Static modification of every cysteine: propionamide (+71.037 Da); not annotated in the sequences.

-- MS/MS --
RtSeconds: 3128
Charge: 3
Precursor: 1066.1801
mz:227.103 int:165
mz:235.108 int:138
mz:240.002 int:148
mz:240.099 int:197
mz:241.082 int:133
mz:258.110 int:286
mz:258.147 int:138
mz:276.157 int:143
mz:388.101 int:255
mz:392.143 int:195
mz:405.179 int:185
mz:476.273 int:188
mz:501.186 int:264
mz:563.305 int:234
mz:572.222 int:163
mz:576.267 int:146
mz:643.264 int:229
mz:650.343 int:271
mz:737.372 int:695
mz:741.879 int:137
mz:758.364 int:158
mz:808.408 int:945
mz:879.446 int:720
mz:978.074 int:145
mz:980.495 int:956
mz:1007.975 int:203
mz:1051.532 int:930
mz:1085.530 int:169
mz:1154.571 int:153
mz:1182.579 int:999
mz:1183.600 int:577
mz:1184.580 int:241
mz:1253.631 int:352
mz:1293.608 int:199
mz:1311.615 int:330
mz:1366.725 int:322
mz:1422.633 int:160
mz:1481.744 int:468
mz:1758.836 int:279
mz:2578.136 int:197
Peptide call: DIKEKLCYVALDFEQ[Deamidated]EM[Oxidation]ATAASSSSLEK as its M+2 isotope
Conf.: 65%
Alternatives: DIKEKLCYVALDFEQEM[Oxidation]ATAASSSSLEK as its M+3 isotope (prob. 25%)
A deamidated peptide is hard to tell from a heavier isotope of the unmodified one.
Fragment annotation (first sequence):
276.157,y2
476.273,y4
563.305,y5
650.343,y6
737.372,y7
808.408,y8
879.446,y9
980.495,y10
1051.532,y11
258.147,y2-18

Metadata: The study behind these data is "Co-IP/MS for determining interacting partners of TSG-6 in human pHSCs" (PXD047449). The sample was prepared from Homo sapiens. Experimental condition: material: primary hepatic stellate cells; treatment: vehicle (PBS); time: 1 h; extract: anti-His tag co-immunoprecipitation. Digestion enzyme: trypsin. Spectra were acquired by HCD fragmentation; the instrument was Orbitrap Fusion.